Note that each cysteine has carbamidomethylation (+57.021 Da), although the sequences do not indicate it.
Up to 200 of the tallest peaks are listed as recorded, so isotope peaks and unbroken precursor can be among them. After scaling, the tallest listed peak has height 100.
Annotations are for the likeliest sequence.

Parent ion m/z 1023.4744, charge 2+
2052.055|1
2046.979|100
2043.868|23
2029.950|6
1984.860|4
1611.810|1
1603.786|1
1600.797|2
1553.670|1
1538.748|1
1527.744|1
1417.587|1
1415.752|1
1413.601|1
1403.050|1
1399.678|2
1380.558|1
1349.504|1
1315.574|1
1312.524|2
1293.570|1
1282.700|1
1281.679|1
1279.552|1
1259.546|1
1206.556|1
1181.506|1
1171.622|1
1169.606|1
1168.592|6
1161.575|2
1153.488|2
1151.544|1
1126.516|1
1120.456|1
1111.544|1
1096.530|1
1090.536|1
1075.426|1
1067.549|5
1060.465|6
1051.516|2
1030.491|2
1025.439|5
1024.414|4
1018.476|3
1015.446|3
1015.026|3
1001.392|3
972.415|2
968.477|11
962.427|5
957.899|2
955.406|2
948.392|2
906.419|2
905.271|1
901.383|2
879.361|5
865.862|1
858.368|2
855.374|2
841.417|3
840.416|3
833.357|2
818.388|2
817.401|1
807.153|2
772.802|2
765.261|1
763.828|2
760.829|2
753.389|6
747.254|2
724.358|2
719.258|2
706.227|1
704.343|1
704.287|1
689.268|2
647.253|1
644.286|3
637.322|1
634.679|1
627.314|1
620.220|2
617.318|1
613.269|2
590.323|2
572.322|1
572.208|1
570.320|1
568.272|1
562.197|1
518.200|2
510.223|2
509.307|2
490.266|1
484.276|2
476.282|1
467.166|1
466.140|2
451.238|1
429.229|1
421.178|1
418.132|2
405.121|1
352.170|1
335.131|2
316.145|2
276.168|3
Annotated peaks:
mz,ion
276.168,y(2) +TR
476.282,y(4) +TV
590.323,y(5) +N
753.389,y(6) +Y
840.416,y(7) +S
968.477,y(8) +Q
1067.549,y(9) +V
1168.592,y(10) +T
1281.679,y(11) +L
1527.744,y(13) +DM
765.261,b(7)
1293.570,b(12)
572.322,y(5)-H2O
747.254,b(7)-H2O
1060.465,b(10)-H2O
First choice: SSQSEDMLTVQSYNTVTR 99%
Calculated mass: 2044.9371 Da
Explained intensity: 15%
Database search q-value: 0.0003
Measured neutral mass: 2044.934 Da
Stretches of unproven order: S1-E5, D6-M7, T15-V16, T17-R18

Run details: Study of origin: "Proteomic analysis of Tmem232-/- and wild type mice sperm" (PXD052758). Origin (species): Mus musculus. Experimental condition: material: sperm from caudal epididymis; time: 8 weeks old; multiplexed genotypes: Tmem232 knockout and wild type. The enzyme used for digestion was trypsin. MS/MS acquired on timsTOF Pro. Where isotope peaks gave a fragment's charge, it was converted to its singly charged m/z.